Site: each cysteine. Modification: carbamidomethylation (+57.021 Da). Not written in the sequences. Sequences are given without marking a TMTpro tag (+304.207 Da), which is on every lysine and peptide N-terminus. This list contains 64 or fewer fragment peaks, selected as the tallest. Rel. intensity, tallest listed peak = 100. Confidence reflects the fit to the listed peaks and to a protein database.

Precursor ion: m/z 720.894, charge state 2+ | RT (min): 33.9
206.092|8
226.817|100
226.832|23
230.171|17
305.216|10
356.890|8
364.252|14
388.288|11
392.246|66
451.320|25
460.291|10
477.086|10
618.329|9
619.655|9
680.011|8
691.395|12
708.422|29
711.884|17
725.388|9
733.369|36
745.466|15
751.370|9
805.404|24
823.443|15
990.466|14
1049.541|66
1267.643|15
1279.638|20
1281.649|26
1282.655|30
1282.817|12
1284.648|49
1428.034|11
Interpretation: SPEDQEK (90%)
Modifications: only the fixed ones; Formula: C49[13C]14H103N11[15N]4O22; Theoretical neutral mass: 1439.7753 Da; Intensity explained: 41%; Bonds covered: 4 of 6; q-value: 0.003
Annotated peaks: 1049.541 is y6; 392.246 is b1; 733.369 is b4; 708.422 is y3; 451.320 is y1; 711.884 is p-H2O 2+; 823.443 is y4; 364.252 is a1; 990.466 is b6; 691.395 is y3-NH3; 305.216 is whole tag

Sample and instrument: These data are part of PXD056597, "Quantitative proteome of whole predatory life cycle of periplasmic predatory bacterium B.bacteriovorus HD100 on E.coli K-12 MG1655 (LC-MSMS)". Species sampled: Bdellovibrio bacteriovorus HD100. Enzyme: trypsin. Analysis was carried out on Orbitrap Fusion Lumos.